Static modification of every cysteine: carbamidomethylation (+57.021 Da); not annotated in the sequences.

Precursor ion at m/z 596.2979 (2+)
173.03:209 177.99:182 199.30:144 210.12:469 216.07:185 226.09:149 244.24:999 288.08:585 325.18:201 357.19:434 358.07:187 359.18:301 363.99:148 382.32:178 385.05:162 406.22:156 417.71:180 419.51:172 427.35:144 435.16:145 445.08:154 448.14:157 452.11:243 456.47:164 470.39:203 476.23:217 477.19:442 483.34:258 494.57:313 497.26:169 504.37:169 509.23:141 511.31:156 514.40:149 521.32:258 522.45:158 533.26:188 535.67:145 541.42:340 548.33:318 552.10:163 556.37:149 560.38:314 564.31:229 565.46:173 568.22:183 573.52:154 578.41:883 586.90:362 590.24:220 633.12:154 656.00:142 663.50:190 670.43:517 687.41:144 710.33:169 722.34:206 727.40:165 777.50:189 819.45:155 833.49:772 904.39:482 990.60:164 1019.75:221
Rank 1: DGDAYEALIPK, probability 0.99
PTMs: none
Molecular formula: C53H82N12O19
Mass error: -0.6 ppm
Bond coverage: 8 of 10
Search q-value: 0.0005
Precursor neutral mass: 1190.581 Da
Explained peaks: 244.24 [y2], 833.49 [y7], 288.08 [b3], 670.43 [y6], 904.39 [y8], 357.19 [y3], 541.42 [y5], 359.18 [b4], 173.03 [b2], 722.34 [b7], 470.39 [y4]

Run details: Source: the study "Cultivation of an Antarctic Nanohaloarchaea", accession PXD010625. Digestion of the proteins employed trypsin. Acquired on Orbitrap Fusion Lumos. The fragment scans are low resolution (about ±0.5 m/z).